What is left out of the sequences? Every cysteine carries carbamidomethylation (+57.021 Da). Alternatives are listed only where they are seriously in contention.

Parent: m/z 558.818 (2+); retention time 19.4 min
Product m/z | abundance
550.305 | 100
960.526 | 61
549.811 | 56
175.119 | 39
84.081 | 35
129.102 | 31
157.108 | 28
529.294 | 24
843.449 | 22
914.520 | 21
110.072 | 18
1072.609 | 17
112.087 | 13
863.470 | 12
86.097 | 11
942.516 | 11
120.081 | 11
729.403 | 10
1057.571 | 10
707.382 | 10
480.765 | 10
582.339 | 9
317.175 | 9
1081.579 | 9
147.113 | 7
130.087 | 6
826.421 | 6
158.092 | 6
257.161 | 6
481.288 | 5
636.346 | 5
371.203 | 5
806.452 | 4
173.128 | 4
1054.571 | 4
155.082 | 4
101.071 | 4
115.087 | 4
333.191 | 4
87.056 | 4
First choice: RPGVATFNVR, 99%
Modified residues: none; Formula: C49H81N17O13; Theoretical neutral mass: 1115.6200 Da; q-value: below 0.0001; Organism: Sordaria macrospora; Neutral mass: 1115.621 Da; Termini: one end was not made by the enzyme; Residues whose order the peaks leave open: none
Fragment matches: 175.119 is y1, 636.346 is y5, 707.382 is y6, 806.452 is y7, 863.470 is y8, 960.526 is y9, 480.765 is y9(2+), 481.288 is b5, 582.339 is b6, 729.403 is b7, 843.449 is b8, 942.516 is b9, 157.108 is y1-18, 158.092 is y1-17, 257.161 is y2-17, 371.203 is y3-17, 826.421 is b8-17, 914.520 is a9, 549.811 is parent-18(2+), 550.305 is parent-17(2+), 155.082 is int. PG, 87.056 is immonium N, 112.087 is immonium R-17, 120.081 is immonium F

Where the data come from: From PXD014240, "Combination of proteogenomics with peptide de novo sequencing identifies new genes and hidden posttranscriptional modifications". Species: Sordaria macrospora. Sample details: strain: R19027 (wild type); genotype: wild type; genome: PRJNA391581; material: mycelium; time: 7 days; medium: BMM liquid medium; method: trypsin digestion, pH 8. Protease: trypsin.